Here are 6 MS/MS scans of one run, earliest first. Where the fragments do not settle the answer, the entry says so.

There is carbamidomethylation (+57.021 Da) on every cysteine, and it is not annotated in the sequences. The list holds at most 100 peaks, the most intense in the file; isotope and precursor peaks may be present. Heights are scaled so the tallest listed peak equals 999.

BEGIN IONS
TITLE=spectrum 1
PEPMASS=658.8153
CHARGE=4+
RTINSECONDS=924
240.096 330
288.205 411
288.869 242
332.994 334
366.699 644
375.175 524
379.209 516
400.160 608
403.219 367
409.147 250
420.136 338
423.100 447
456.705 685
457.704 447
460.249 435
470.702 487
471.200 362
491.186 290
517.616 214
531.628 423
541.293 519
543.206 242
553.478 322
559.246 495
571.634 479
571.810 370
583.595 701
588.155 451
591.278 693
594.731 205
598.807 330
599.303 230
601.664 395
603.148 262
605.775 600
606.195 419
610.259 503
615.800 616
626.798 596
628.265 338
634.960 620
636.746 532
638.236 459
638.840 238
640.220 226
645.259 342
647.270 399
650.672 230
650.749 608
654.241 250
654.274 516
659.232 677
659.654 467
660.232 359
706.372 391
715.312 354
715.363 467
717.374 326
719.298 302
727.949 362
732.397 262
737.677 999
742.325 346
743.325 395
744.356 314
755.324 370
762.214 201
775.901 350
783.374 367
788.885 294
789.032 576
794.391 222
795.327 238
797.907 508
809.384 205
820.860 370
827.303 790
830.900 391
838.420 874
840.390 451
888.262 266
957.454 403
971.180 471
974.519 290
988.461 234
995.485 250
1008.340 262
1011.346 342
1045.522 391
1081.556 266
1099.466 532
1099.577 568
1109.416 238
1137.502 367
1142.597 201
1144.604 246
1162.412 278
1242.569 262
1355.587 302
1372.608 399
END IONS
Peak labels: 288.205 y2+ | 366.699 y6++ | 379.209 b3+ | 403.219 y3+ | 460.249 y4+ | 470.702 b7++ | 471.200 b7++ isotope | 571.810 y10++ | 591.278 b15+++ | 715.363 y6-NH3+ | 732.397 y6+ | 788.885 y14-NH3++ | 820.860 b14-H2O++ | 838.420 y15-NH3++ | 840.390 y21+++ | 974.519 y8+ | 1142.597 y10+
Peptide: IHQHTCYVGEQHPALEK(carb)TGDLR
Confidence in the match: low
Competing matches: -

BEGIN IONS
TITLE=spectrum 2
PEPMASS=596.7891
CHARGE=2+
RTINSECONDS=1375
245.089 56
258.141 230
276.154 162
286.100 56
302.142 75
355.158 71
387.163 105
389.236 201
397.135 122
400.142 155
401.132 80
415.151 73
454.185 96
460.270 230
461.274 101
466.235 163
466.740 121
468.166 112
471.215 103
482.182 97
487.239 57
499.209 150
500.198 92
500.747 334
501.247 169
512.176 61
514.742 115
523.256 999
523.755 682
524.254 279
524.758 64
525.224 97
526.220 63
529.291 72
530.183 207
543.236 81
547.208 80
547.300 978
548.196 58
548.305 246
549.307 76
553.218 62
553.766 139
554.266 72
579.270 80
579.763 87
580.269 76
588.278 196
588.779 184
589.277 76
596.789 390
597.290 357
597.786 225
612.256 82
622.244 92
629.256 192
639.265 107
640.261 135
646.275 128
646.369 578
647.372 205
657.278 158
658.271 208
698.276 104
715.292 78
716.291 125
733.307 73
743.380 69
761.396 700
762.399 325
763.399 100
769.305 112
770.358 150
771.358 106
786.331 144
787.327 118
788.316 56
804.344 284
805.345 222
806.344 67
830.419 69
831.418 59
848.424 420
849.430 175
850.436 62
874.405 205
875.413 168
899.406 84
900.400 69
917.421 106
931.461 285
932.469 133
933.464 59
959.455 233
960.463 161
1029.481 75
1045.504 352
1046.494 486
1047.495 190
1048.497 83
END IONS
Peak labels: 245.089 b2-NH3+ | 258.141 y2-H2O+ | 276.154 y2+ | 286.100 internal T(-h2o)SD | 389.236 y3+ | 400.142 internal NT(-h2o)SD | 415.151 b4-NH3+ | 460.270 y4+ | 461.274 y4+ isotope | 466.235 y9++ | 466.740 y9++ isotope | 514.742 y10-NH3++ | 523.256 y10++ | 523.755 y10++ isotope | 524.254 y10++ 2nd isotope | 524.758 y10++ 3rd isotope | 529.291 y5-H2O+ | 530.183 b5-NH3+ | 547.208 b5+ | 547.300 y5+ | 548.305 y5+ isotope | 549.307 y5+ 2nd isotope | 588.278 parent-NH3++ | 588.779 parent-NH3++ isotope | 589.277 parent-NH3++ 2nd isotope | 596.789 parent++ | 597.290 parent++ isotope | 629.256 b6-NH3+ | 646.275 b6+ | 646.369 y6+ | 647.372 y6+ isotope | 715.292 b7-H2O+ | 733.307 b7+ | 743.380 y7-H2O+ | 761.396 y7+ | 762.399 y7+ isotope | 763.399 y7+ 2nd isotope | 786.331 b8-H2O+ | 804.344 b8+ | 805.345 b8+ isotope | 806.344 b8+ 2nd isotope | 830.419 y8-H2O+ | 831.418 y8-H2O+ isotope | 848.424 y8+ | 849.430 y8+ isotope | 850.436 y8+ 2nd isotope | 899.406 b9-H2O+ | 917.421 b9+ | 931.461 y9+ | 932.469 y9+ isotope | 933.464 y9+ 2nd isotope | 1045.504 y10+
Peptide: FNT(-h2o)SDVSAIEK
Confidence in the match: high
Competing matches: -
Molecular formula: C52H81N13O19 | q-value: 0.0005 | Order not fixed by the main ion series: E10-K11

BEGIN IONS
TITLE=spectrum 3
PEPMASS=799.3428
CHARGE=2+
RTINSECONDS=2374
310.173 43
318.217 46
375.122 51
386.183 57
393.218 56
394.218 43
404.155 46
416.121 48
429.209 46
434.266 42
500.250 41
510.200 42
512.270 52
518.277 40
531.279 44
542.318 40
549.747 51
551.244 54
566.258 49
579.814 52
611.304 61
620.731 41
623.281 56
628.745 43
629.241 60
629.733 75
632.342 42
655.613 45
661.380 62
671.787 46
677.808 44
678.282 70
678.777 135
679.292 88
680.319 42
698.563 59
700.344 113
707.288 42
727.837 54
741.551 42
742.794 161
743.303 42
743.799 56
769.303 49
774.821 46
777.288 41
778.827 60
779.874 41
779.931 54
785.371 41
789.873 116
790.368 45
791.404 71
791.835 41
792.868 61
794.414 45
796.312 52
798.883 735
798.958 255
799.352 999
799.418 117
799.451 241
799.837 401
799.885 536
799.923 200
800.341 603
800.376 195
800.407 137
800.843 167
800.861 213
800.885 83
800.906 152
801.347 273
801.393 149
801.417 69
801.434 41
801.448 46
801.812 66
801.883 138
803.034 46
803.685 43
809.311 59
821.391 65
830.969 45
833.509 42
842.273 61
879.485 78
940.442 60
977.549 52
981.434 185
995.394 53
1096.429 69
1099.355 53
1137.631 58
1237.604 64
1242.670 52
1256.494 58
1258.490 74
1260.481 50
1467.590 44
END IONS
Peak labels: 393.218 y3+ | 512.270 y4-H2O+ | 628.745 y9++ | 629.241 y9++ isotope | 678.282 y10++ | 742.794 y11++ | 777.288 b6+ | 821.391 y6+ | 981.434 y7+ | 1256.494 y9+ | 1467.590 y11-NH3+
Peptide: IEVCDCQYHFAR
Confidence in the match: moderate
Competing matches: -

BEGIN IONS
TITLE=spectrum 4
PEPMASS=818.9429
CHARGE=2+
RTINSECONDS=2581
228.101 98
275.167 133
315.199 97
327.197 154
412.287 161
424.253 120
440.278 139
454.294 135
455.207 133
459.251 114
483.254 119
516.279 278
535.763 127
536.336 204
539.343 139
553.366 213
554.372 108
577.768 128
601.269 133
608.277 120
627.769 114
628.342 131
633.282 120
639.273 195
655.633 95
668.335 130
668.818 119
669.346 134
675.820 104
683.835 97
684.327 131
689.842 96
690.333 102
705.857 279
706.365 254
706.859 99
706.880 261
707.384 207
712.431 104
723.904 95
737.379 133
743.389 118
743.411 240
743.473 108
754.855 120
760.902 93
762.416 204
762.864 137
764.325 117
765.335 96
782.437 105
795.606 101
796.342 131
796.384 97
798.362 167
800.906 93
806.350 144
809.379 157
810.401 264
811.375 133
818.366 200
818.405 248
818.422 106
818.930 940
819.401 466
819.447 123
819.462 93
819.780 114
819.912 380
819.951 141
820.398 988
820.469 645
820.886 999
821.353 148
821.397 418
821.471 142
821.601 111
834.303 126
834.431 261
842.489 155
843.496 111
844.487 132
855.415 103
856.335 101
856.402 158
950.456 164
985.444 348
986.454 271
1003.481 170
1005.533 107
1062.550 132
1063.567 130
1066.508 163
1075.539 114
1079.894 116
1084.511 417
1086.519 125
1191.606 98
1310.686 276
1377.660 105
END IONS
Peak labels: 275.167 y2+ | 327.197 b3+ | 412.287 a4+ | 440.278 b4+ | 536.336 b5-NH3+ | 553.366 b5+ | 554.372 b5+ isotope | 760.902 y13-NH3++ | 856.402 y7+ | 985.444 y8+ | 986.454 y8+ isotope | 1066.508 y9-H2O+ | 1084.511 y9+ | 1310.686 y11+
Peptide: VNILLVEN(-nh3)DQQLQK
Confidence in the match: very low
Competing matches: VNILLVENDQ(-nh3)QLQK - very low; VNILLVENDQQ(-nh3)LQK - very low
Too few site-determining ions to place the modification firmly.

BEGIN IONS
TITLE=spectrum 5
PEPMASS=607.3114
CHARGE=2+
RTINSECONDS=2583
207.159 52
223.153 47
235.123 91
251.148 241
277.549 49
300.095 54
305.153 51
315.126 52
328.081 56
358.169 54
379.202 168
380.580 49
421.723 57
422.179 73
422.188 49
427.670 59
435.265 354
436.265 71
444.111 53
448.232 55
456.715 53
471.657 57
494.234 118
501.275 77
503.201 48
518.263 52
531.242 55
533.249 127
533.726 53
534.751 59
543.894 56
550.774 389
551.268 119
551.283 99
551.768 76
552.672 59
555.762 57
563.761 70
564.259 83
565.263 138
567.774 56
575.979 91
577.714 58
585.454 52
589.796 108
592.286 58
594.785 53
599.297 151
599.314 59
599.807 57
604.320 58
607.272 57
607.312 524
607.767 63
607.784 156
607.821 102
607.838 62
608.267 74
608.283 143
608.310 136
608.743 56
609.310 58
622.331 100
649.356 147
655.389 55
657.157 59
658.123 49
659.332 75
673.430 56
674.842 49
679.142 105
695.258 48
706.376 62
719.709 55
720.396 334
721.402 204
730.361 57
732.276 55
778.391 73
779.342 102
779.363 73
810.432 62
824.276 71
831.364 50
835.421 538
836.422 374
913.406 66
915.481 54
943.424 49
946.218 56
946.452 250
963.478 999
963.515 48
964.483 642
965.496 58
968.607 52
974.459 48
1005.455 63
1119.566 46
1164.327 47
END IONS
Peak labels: 223.153 a2+ | 251.148 b2+ | 305.153 y2-NH3+ | 315.126 internal QDA | 379.202 b3+ | 435.265 y3+ | 436.265 y3+ isotope | 494.234 b4+ | 550.774 y9++ | 565.263 b5+ | 607.312 parent++ | 649.356 y5+ | 720.396 y6+ | 721.402 y6+ isotope | 779.363 b7+ | 835.421 y7+ | 836.422 y7+ isotope | 946.452 y8-NH3+ | 963.478 y8+ | 964.483 y8+ isotope
Peptide: LHQDAVDLFR
Confidence in the match: very high
Competing matches: -
Molecular formula: C54H84N16O16 | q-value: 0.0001 | Peptide ends: one end was not made by the enzyme | Order not fixed by the main ion series: V6-D7, L8-R10

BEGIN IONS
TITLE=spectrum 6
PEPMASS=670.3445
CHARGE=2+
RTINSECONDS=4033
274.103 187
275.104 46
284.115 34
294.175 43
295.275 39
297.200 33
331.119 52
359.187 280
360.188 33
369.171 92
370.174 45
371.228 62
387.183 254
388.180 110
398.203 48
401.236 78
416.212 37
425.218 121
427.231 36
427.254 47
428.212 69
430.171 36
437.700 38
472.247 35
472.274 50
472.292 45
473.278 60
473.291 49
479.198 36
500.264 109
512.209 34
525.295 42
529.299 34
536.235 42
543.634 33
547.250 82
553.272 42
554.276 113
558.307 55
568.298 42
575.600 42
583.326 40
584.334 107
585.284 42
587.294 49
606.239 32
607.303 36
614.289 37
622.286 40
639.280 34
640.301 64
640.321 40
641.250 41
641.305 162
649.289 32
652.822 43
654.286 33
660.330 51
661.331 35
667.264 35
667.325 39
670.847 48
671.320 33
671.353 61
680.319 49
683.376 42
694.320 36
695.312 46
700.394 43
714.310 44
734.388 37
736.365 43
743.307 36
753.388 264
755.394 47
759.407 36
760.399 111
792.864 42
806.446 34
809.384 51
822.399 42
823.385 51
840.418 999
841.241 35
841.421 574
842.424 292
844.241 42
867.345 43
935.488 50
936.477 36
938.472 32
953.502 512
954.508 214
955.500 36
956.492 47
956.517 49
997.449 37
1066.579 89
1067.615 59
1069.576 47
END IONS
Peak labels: 274.103 b3+ | 275.104 b3+ isotope | 294.175 y2+ | 359.187 a4+ | 360.188 a4+ isotope | 369.171 b4-H2O+ | 370.174 b4-H2O+ isotope | 387.183 b4+ | 401.236 internal LSLS | 416.212 internal SLSQ | 425.218 y3+ | 472.274 a5+ | 500.264 b5+ | 525.295 y9-NH3++ | 553.272 y4+ | 587.294 b6+ | 622.286 y5-H2O+ | 640.321 y5+ | 700.394 b7+ | 736.365 y6-NH3+ | 753.388 y6+ | 822.399 y7-H2O+ | 823.385 y7-NH3+ | 840.418 y7+ | 841.421 y7+ isotope | 842.424 y7+ 2nd isotope | 935.488 y8-H2O+ | 936.477 y8-NH3+ | 953.502 y8+ | 954.508 y8+ isotope | 1066.579 y9+
Peptide: TGDLLSLSQMFK
Confidence in the match: very high
Competing matches: -
Molecular formula: C59H98N14O19S | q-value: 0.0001 | Peptide ends: one end was not made by the enzyme | Order not fixed by the main ion series: T1-D3, F11-K12

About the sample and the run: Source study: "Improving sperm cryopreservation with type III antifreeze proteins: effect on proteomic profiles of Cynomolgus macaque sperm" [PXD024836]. The study asks how antifreeze protein III (AFP III) protects cynomolgus macaque sperm during cryopreservation. Sperm proteomes of three groups were compared: fresh sperm, sperm frozen-thawed without AFP III, and sperm frozen-thawed with 0.1 µg/ml AFP III. Experimental condition: organism: Macaca fascicularis; material: sperm. Peptides were produced with trypsin as the protease. Spectra were acquired on timsTOF Pro.